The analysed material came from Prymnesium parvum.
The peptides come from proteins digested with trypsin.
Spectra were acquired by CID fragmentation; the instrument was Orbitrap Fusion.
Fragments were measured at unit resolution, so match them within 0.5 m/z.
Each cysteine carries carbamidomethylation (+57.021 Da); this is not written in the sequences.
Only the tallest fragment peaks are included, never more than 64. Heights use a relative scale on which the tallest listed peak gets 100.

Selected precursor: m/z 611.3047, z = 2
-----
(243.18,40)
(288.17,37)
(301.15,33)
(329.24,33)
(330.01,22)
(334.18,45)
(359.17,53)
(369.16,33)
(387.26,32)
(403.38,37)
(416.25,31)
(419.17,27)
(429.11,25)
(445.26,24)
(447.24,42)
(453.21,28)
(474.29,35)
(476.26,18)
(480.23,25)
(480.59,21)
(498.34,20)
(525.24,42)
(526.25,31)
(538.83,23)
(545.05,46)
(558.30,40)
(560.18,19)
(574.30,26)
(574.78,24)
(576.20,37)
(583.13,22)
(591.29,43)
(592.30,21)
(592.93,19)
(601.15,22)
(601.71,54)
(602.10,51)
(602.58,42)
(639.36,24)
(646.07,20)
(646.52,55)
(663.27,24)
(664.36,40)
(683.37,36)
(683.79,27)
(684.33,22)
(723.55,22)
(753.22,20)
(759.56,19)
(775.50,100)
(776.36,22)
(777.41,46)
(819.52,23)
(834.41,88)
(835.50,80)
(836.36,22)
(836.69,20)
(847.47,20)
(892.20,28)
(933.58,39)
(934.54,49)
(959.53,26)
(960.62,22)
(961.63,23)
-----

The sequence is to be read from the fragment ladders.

Given a precursor m/z of 611.3047 and a charge of 2+, the neutral mass equals 1220.595 Da.

The y ladder begins at 19.018 (water plus a proton) and is read from the C-terminus:
y2 288.17: +269.15 = a gap that could be L/I + R
y3 403.38: +115.21 = D
y4 474.29: +70.91 = A
y5 545.05: +70.76 = A
y6 646.52: +101.47 = T
y7 775.50: +128.98 = E
y9 959.53: +184.03 = a gap that could be A + L/I, or P + S
What is left from the last y ion to MH+: 262.07 = a gap that could be D + F, or D + M(+15.99), or M + M, or V + Y

b series, read from the N-terminus, beginning at a proton (1.007):
b ion 334.18: +333.17 = a gap that could be F + W, or M(+15.99) + W
b ion 447.24: +113.06 = L/I
b ion 576.20: +128.96 = E
b ion 819.52: +243.32 = a gap that could be D + K/Q, or E + N, or G + W, or R + S
b ion 934.54: +115.02 = D
The last b ion falls 269.05 short of MH+ minus water, which corresponds to a gap that could be L/I + R

Across the two ladders, b 334.18 to the complement of y 959.53: 71.10 = A

What the steps support is [262.07]ALETAAD[269.15]; they leave the rest open. I and L are not distinguished.

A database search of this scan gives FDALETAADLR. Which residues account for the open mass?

Gap 262.07 -> FD (262.095)
Gap 269.15 -> LR (269.185)
Total: 1220.604 Da calculated, 1220.595 Da from the precursor.

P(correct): 0.99
Peak identities:
m/z 288.17: y2 +LR
m/z 403.38: y3 +D
m/z 474.29: y4 +A
m/z 545.05: y5 +A
m/z 646.52: y6 +T
m/z 775.50: y7 +E
m/z 959.53: y9 +AL
m/z 480.59: y9++
m/z 334.18: b3 +FDA
m/z 447.24: b4 +L
m/z 576.20: b5 +E
m/z 819.52: b8 +TAA
m/z 934.54: b9 +D
m/z 429.11: b4-H2O
m/z 419.17: a4
m/z 602.10: precursor-H2O++
m/z 776.36: y7 isotope